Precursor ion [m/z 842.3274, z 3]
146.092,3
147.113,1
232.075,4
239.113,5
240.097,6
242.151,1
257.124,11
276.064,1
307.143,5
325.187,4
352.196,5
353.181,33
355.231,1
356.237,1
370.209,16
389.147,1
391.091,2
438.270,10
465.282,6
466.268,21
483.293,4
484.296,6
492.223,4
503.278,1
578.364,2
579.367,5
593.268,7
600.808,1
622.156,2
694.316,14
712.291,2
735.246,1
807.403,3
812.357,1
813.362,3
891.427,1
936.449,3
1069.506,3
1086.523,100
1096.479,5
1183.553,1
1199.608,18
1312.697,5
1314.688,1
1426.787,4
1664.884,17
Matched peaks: y1 at 147.113, b2 at 232.075, y2 at 307.143, y4 at 492.223, y5 at 593.268, b5 at 622.156, y6 at 694.316, b6 at 735.246, y7 at 807.403, y8 at 936.449, y9 at 1096.479
Suggested sequence: AC[+57.0215]DC[+57.0215]DIGGSYDNTC[+57.0215]EITTGQC[+57.0215]K
ID confidence: 90%
PTMs: carbamidomethylation on C2, carbamidomethylation on C4, carbamidomethylation on C14 and carbamidomethylation on C21
Formula: C97H153N29O42S4
Theoretical neutral mass: 2523.9611 Da
Precursor mass error: -0.3 ppm
Bond coverage: 11 of 21
From protein: Laminin subunit beta-1 (lam-1, O44565)
Residues: 517-538
Neutral mass: 2523.960 Da
Order taken from the database: A1-C2, D3-D5, G7-T13, G19-Q20

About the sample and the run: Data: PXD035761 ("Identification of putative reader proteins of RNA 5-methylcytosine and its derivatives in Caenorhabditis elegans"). Source organism: Caenorhabditis elegans. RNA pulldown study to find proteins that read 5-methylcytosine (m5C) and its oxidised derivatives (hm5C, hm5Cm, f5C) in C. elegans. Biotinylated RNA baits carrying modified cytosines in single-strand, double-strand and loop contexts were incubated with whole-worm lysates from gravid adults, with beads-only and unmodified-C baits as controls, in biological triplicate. Sample conditions: material: whole worm lysate, RNA bait pulldown; time: gravid adult; medium: NGM plates with E. coli HB101. The enzyme used for digestion was trypsin. The measurements were made on Q Exactive. Note that fragments of known charge are reported as if singly charged.